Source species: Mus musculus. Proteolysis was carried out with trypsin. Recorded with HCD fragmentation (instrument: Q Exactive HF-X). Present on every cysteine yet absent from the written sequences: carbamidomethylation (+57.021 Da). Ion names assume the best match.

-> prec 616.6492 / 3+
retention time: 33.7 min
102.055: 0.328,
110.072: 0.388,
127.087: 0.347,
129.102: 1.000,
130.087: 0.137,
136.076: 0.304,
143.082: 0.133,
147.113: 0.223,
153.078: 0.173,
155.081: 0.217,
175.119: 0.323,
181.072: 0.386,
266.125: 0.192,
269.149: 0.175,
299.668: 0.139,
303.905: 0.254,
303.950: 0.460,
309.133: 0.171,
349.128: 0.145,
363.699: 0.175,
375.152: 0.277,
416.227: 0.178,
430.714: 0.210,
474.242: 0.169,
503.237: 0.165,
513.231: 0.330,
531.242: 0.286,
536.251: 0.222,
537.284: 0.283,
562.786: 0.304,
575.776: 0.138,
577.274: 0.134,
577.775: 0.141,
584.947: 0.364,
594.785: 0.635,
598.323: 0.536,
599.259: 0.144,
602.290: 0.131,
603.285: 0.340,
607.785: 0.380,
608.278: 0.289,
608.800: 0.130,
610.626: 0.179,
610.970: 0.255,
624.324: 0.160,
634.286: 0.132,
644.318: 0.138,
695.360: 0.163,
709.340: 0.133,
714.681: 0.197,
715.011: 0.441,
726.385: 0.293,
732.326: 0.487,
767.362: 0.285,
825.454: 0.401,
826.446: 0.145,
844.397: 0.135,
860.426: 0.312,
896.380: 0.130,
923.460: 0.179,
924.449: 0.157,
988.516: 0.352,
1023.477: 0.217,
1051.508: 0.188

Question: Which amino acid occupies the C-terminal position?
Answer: R = arginine.

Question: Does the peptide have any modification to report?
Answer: No, none to report.

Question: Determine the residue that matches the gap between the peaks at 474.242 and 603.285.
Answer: The difference is 129.043, which corresponds to glutamate (E), residue mass 129.043.

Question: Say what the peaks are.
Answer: 175.12 (y1), 474.24 (y4), 603.29 (y5), 732.33 (y6), 860.43 (y7), 430.71 (y7 2+), 1023.48 (y8), 598.32 (b5), 299.67 (b5 2+), 726.39 (b6), 363.70 (b6 2+), 825.45 (b7), 988.52 (b8), 503.24 (y8-H2O 2+), 127.09 (b2-NH3 2+), 610.97 (p-NH3 3+), 102.06 (imm E), 136.08 (imm Y)

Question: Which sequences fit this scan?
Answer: RLQEAQVYKEEGNQR
Reliability: 99%

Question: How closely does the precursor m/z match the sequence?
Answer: The calculated m/z is 616.6501, so the error is -1.5 ppm.

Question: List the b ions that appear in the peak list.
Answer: b5, b6, b7 and b8.